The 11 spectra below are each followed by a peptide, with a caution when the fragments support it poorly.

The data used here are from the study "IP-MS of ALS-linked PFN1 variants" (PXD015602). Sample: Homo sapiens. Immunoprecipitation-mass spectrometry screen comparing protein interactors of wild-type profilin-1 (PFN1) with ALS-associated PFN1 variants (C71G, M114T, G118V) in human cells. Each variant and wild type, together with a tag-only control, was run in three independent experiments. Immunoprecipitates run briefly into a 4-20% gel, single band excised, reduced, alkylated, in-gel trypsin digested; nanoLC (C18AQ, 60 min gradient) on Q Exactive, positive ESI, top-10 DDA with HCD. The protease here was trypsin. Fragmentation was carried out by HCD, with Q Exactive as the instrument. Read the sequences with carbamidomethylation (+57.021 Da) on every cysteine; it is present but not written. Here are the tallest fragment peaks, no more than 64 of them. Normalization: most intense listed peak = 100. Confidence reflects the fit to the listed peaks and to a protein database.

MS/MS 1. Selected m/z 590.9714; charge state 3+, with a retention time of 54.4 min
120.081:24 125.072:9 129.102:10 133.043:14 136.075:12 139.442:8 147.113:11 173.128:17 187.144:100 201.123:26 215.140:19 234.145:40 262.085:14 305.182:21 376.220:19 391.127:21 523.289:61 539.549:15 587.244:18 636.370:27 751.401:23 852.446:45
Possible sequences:
- TLCTELTVTDIFAASK at M+1 [very strong, 99%]
Chemical formula: C77H128N18O27S | Share of listed intensity explained: 92% | Bond coverage: 9 of 15 | From protein: Interleukin-4 (IL4, P05112) | Protein's organism: Homo sapiens | Observed mass: 1769.892 Da (M+1 peak)
Fragment assignments: 147.113 [y_1+] | 234.145 [y_2+] | 305.182 [y_3+] | 376.220 [y_4+] | 523.289 [y_5+] | 636.370 [y_6+] | 751.401 [y_7+] | 852.446 [y_8+] | 215.140 [b_2+] | 129.102 [y_1-H2O+] | 587.244 [b_5-H2O+] | 187.144 [a_2+] | 173.128 [internal TV-CO] | 201.123 [internal TV] | 262.085 [internal CT] | 391.127 [internal CTE] | 120.081 [immonium F] | 133.043 [immonium C(cam)]

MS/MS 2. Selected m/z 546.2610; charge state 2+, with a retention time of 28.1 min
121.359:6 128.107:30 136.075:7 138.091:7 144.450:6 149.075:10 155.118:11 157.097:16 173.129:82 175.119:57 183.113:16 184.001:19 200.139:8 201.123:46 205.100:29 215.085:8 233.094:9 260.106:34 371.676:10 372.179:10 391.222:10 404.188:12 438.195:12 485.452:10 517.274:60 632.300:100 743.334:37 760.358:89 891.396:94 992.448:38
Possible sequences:
- VTMQN(deam)LNDR [very strong, 99%]
Chemical formula: C43H74N14O17S | Share of listed intensity explained: 82% | Bond coverage: 7 of 8 | Observed mass: 1090.507 Da
Fragment assignments: 175.119 [y_1+] | 404.188 [y_3+] | 517.274 [y_4+] | 632.300 [y_5+] | 760.358 [y_6+] | 891.396 [y_7+] | 992.448 [y_8+] | 201.123 [b_2+] | 743.334 [y_6-NH3+] | 371.676 [y_6-H2O++] | 183.113 [b_2-H2O+] | 173.129 [a_2+] | 205.100 [internal TM-CO] | 215.085 [internal TM-H2O] | 233.094 [internal TM] | 260.106 [internal MQ]

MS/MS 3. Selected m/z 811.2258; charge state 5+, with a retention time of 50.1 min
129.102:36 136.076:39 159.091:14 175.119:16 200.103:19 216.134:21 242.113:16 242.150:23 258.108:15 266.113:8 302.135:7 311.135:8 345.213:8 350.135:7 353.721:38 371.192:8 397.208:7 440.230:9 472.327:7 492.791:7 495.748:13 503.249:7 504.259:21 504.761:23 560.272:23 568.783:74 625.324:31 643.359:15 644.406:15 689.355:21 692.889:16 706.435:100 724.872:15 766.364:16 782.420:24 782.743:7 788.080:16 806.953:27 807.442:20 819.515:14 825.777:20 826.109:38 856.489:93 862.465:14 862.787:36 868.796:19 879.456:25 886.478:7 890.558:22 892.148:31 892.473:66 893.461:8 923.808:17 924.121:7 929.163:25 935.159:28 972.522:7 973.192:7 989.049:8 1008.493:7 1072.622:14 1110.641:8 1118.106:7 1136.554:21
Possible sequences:
- KLHEEEIQELQAQIQEQHVQIDVDVSKPDLTAALR at M+1 [weak, 60%]
- KLHEEEIQELQAQIQ(deam)EQHVQIDVDVSKPDLTAALR [very weak, 10%]
- KLHEEEIQELQAQIQEQ(deam)HVQIDVDVSKPDLTAALR [very weak, 5%]
- KLHEEEIQELQAQ(deam)IQEQHVQIDVDVSKPDLTAALR [very weak, 5%]
From protein: Vimentin (VIM, P08670) | Protein's organism: Homo sapiens | Observed mass: 4051.093 Da (M+1 peak)
Fragment assignments (first sequence): 175.119 [y_1+] | 644.406 [y_6+] | 856.489 [y_8+] | 492.791 [y_9++] | 643.359 [y_12++] | 692.889 [y_13++] | 806.953 [y_15++] | 989.049 [y_18++] | 788.080 [y_21+++] | 825.777 [y_22+++] | 892.148 [y_24+++] | 972.522 [y_26+++] | 766.364 [b_6+] | 879.456 [b_7+] | 440.230 [b_7++] | 504.259 [b_8++] | 1136.554 [b_9+] | 568.783 [b_9++] | 625.324 [b_10++] | 689.355 [b_11++] | 724.872 [b_12++] | 862.465 [y_16-NH3++] | 495.748 [b_8-NH3++] | 560.272 [b_9-NH3++] | 200.103 [internal QA] | 216.134 [internal SK] | 242.150 [internal IQ] | 258.108 [internal QE] | 302.135 [internal DVS] | 371.192 [internal EIQ] | 504.761 [b_8++ 13C] | 826.109 [y_22+++ 13C]

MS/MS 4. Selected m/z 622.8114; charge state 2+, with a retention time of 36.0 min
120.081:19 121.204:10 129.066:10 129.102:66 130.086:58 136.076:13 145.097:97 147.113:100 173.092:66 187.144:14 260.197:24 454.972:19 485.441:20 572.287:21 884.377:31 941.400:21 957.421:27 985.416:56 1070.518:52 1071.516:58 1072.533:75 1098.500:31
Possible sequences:
- TAAENEFVTLK and a sodium ion in place of a proton (+21.982 Da), position not fixed by the fragments [strong, 90%]
Observed mass: 1243.608 Da
Fragment assignments: 147.113 [y_1+] | 260.197 [y_2+] | 1072.533 [y_9+] | 572.287 [y_10++] | 173.092 [b_2+] | 884.377 [b_8+] | 985.416 [b_9+] | 1098.500 [b_10+] | 129.102 [y_1-H2O+] | 130.086 [y_1-NH3+] | 145.097 [a_2+] | 1070.518 [a_10+] | 120.081 [immonium F] | 1071.516 [a_10+ 13C]

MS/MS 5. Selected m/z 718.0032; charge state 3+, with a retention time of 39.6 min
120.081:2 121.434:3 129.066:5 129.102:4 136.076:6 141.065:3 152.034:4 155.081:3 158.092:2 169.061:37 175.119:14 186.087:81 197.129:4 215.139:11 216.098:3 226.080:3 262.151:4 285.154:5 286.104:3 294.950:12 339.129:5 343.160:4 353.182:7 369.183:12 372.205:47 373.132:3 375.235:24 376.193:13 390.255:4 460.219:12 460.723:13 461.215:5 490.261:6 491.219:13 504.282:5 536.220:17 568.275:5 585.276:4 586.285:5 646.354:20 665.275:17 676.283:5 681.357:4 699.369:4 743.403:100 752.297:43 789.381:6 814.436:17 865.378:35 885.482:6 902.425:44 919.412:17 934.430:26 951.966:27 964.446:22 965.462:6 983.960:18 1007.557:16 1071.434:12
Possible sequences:
- GQVGGEINVEM(ox)DAAPGVDLSR + a sodium ion in place of a proton (+21.982 Da) (site open) [strong, 90%]
From protein: Keratin, type I cytoskeletal 17 (KRT17, Q04695) | Protein's organism: Homo sapiens | Observed mass: 2150.988 Da
Fragment assignments: 175.119 [y_1+] | 262.151 [y_2+] | 375.235 [y_3+] | 490.261 [y_4+] | 646.354 [y_6+] | 743.403 [y_7+] | 372.205 [y_7++] | 814.436 [y_8+] | 885.482 [y_9+] | 934.430 [y_18++] | 983.960 [y_19++] | 186.087 [b_2+] | 285.154 [b_3+] | 902.425 [y_18-CH4SO++] | 951.966 [y_19-CH4SO++] | 169.061 [b_2-NH3+] | 965.462 [b_10-H2O+] | 158.092 [a_2+] | 155.081 [internal PG] | 343.160 [internal NVE]

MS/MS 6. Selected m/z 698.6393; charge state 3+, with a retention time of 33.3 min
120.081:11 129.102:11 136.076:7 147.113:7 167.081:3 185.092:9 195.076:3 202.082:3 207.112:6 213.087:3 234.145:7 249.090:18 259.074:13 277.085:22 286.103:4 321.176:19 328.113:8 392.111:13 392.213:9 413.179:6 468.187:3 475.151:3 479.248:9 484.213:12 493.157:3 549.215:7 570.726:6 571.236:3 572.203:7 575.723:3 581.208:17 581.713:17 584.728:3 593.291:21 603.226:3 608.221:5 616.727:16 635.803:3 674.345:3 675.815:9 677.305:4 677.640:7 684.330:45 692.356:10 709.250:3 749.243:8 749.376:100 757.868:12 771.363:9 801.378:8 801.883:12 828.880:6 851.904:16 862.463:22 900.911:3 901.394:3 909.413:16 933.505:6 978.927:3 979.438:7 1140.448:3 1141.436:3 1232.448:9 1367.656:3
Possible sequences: no peptide assigned
Observed mass: 2092.896 Da

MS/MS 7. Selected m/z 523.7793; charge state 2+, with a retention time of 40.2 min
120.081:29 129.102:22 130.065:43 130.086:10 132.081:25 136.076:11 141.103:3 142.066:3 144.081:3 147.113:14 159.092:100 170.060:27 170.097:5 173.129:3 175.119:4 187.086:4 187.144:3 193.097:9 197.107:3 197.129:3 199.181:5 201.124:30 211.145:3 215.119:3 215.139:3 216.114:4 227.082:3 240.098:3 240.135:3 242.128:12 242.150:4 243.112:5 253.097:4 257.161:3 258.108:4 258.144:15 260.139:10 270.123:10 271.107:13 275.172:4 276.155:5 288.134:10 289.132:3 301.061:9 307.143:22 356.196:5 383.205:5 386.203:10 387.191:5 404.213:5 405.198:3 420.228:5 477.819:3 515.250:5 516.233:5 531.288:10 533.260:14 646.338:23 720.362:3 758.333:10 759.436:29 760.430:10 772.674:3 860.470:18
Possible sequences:
- WTLLQ(deam)EQK [strong, 90%]
- WTLLQEQ(deam)K [very weak, 5%]
The peaks do not settle the modification site.
Chemical formula: C48H75N11O15 | Share of listed intensity explained: 48% | Bond coverage: 7 of 7 | From protein: Keratin, type II cytoskeletal 7 (KRT7, P08729) | Protein's organism: Homo sapiens | Observed mass: 1045.544 Da
Fragment assignments (first sequence): 147.113 [y_1+] | 275.172 [y_2+] | 404.213 [y_3+] | 533.260 [y_4+] | 646.338 [y_5+] | 759.436 [y_6+] | 860.470 [y_7+] | 288.134 [b_2+] | 129.102 [y_1-H2O+] | 130.086 [y_1-NH3+] | 257.161 [y_2-H2O+] | 258.144 [y_2-NH3+] | 386.203 [y_3-H2O+] | 387.191 [y_3-NH3+] | 515.250 [y_4-H2O+] | 516.233 [y_4-NH3+] | 270.123 [b_2-H2O+] | 383.205 [b_3-H2O+] | 260.139 [a_2+] | 187.144 [internal TL-CO] | 197.129 [internal TL-H2O] | 215.139 [internal TL] | 240.098 [internal EQ-H2O] | 258.108 [internal EQ] | 159.092 [immonium W]

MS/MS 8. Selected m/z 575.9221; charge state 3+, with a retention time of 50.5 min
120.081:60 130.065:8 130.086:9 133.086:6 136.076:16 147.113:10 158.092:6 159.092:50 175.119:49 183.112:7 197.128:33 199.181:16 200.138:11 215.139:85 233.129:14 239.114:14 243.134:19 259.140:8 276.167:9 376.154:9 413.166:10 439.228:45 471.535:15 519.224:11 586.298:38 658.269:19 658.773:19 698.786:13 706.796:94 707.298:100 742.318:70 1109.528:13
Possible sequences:
- ELAPYDENWFYTR with a sodium ion in place of a proton (+21.982 Da); the site is not settled [strong, 90%]
From protein: Small ribosomal subunit protein eS19 (RPS19, P39019) | Protein's organism: Homo sapiens | Observed mass: 1724.744 Da
Fragment assignments: 175.119 [y_1+] | 276.167 [y_2+] | 439.228 [y_3+] | 586.298 [y_4+] | 519.224 [y_7++] | 658.269 [y_9++] | 706.796 [y_10++] | 471.535 [y_10+++] | 742.318 [y_11++] | 243.134 [b_2+] | 158.092 [y_1-NH3+] | 259.140 [y_2-NH3+] | 215.139 [a_2+] | 120.081 [immonium F] | 136.076 [immonium Y] | 159.092 [immonium W] | 658.773 [y_9++ 13C] | 707.298 [y_10++ 13C]

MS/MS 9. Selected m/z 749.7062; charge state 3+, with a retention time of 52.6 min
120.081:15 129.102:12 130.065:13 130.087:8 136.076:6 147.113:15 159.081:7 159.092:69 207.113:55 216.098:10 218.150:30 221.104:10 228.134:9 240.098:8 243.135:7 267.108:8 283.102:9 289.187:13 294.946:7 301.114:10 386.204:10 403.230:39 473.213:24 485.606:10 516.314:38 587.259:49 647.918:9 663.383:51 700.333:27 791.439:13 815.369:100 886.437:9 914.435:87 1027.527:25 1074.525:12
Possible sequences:
- LGEHNIEVLEGNEQFINAAK, carrying a sodium ion in place of a proton (+21.982 Da) at an undetermined site [strong, 90%]
Observed mass: 2246.097 Da
Fragment assignments: 147.113 [y_1+] | 218.150 [y_2+] | 289.187 [y_3+] | 403.230 [y_4+] | 516.314 [y_5+] | 663.383 [y_6+] | 791.439 [y_7+] | 815.369 [b_7+] | 914.435 [b_8+] | 1027.527 [b_9+] | 129.102 [y_1-H2O+] | 130.087 [y_1-NH3+] | 386.204 [y_4-NH3+] | 1074.525 [y_10-NH3+] | 886.437 [a_8+] | 228.134 [internal NI] | 243.135 [internal IE] | 283.102 [internal EGN-H2O] | 301.114 [internal EGN] | 120.081 [immonium F]

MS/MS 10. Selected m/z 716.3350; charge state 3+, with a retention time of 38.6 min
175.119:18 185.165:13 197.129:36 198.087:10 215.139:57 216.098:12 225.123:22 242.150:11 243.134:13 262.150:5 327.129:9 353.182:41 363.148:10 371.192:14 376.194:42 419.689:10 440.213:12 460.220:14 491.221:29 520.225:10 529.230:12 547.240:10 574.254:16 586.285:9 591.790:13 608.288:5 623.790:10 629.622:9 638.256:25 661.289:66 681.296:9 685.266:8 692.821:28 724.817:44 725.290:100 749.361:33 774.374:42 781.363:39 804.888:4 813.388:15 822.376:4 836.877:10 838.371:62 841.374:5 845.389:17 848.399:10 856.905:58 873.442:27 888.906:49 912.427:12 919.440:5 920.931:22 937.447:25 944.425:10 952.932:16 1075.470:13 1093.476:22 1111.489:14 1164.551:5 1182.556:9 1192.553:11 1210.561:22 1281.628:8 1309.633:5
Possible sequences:
- ELQSQISDTSVVLSM(ox)DNSR and a sodium ion in place of a proton (+21.982 Da), position not fixed by the fragments [strong, 90%]
Observed mass: 2145.983 Da
Fragment assignments: 175.119 [y_1+] | 262.150 [y_2+] | 376.194 [y_3+] | 491.221 [y_4+] | 638.256 [y_5+] | 725.290 [y_6+] | 363.148 [y_6++] | 838.371 [y_7+] | 419.689 [y_7++] | 937.447 [y_8+] | 681.296 [y_12++] | 724.817 [y_13++] | 781.363 [y_14++] | 845.389 [y_15++] | 888.906 [y_16++] | 952.932 [y_17++] | 243.134 [b_2+] | 371.192 [b_3+] | 586.285 [b_5+] | 1111.489 [b_10+] | 1210.561 [b_11+] | 1309.633 [b_12+] | 574.254 [y_5-CH4SO+] | 661.289 [y_6-CH4SO+] | 774.374 [y_7-CH4SO+] | 873.442 [y_8-CH4SO+] | 919.440 [y_8-H2O+] | 460.220 [y_8-H2O++] | 692.821 [y_13-CH4SO++] | 749.361 [y_14-CH4SO++] | 813.388 [y_15-CH4SO++] | 836.877 [y_15-NH3++] | 856.905 [y_16-CH4SO++] | 920.931 [y_17-CH4SO++] | 944.425 [y_17-NH3++] | 225.123 [b_2-H2O+] | 353.182 [b_3-H2O+] | 440.213 [b_4-H2O+] | 1093.476 [b_10-H2O+] | 1192.553 [b_11-H2O+] | 215.139 [a_2+] | 1182.556 [a_11+] | 1281.628 [a_12+] | 198.087 [internal QS-H2O] | 216.098 [internal QS] | 242.150 [internal LQ]

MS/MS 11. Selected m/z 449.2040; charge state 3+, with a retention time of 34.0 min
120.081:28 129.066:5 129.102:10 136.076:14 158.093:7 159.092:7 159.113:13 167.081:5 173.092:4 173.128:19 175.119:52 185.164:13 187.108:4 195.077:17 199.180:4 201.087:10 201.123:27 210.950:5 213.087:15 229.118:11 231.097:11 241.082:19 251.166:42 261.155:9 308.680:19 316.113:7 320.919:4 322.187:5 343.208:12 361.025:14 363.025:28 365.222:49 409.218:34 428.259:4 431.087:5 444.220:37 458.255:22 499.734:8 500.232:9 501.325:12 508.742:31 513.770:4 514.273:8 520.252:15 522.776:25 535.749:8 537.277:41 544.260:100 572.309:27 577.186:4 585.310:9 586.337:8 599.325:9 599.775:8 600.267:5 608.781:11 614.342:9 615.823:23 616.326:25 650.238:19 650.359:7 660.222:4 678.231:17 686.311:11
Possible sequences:
- EEAENTLQSFR with a sodium ion in place of a proton (+21.982 Da) (unlocalised) [strong, 90%]
From protein: Vimentin (VIM, P08670) | Protein's organism: Homo sapiens | Observed mass: 1344.590 Da
Fragment assignments: 175.119 [y_1+] | 322.187 [y_2+] | 409.218 [y_3+] | 537.277 [y_4+] | 650.359 [y_5+] | 508.742 [y_8++] | 544.260 [y_9++] | 608.781 [y_10++] | 158.093 [y_1-NH3+] | 520.252 [y_4-NH3+] | 499.734 [y_8-H2O++] | 500.232 [y_8-NH3++] | 535.749 [y_9-NH3++] | 599.775 [y_10-H2O++] | 600.267 [y_10-NH3++] | 241.082 [b_2-H2O+] | 577.186 [b_5-H2O+] | 678.231 [b_6-H2O+] | 231.097 [a_2+] | 173.092 [internal EA-CO] | 201.087 [internal EA] | 120.081 [immonium F]